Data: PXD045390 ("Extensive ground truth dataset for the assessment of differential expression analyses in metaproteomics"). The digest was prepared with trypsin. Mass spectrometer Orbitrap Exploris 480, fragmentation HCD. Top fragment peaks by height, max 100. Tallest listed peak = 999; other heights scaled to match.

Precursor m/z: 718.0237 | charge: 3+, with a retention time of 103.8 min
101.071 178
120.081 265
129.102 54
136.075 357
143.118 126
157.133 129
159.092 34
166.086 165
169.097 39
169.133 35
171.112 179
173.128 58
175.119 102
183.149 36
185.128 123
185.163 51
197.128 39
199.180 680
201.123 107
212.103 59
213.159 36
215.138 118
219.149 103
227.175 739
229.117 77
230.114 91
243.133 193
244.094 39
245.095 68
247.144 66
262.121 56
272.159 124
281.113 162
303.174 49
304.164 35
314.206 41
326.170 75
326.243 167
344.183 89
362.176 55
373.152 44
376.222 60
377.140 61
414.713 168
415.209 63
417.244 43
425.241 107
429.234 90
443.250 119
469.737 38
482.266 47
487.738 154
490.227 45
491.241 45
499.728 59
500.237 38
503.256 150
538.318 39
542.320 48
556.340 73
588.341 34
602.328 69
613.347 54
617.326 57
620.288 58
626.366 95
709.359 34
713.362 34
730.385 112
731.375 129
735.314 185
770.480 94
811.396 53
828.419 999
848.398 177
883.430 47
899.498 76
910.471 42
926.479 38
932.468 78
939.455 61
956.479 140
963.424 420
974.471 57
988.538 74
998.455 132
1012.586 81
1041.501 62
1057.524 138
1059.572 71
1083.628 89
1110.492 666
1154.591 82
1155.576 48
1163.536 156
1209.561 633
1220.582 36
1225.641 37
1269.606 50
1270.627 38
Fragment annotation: 175.119 (y1); 304.164 (y2); 417.244 (y3); 617.326 (y5); 731.375 (y6); 828.419 (y7); 414.713 (y7++); 956.479 (y8); 1057.524 (y9); 1220.582 (y10); 243.133 (b2); 344.183 (b3); 443.250 (b4); 556.340 (b5); 932.468 (b8); 713.362 (y6-H2O); 811.396 (y7-NH3); 939.455 (y8-NH3); 469.737 (y8-H2O++); 326.170 (b3-H2O); 425.241 (b4-H2O); 538.318 (b5-H2O); 215.138 (a2); 314.206 (int(TVI)); 490.227 (int(IFND)); 101.071 (imm. Q); 120.081 (imm. F); 136.075 (imm. Y)
Shortlist:
1. IETVIFNDYTQPNEALER [0.99]
Chemical formula: C95H146N24O33
Calculated mass: 2151.0484 Da
Error: +0.4 ppm
Explained intensity: 31%
Backbone bonds with an ion: 13 of 17
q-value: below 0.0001
Residues whose order the peaks leave open: I1-E2, F6-D8, E14-A15
Further peaks fit a co-eluting peptide: LIVFDIDEDTGAK (2+, m/z 718.37): 227.175 (b2); 326.243 (b3); 376.222 (y4); 588.341 (b5); 620.288 (y6); 735.314 (y7); 848.398 (y8); 963.424 (y9); 1110.492 (y10); 1209.561 (y11)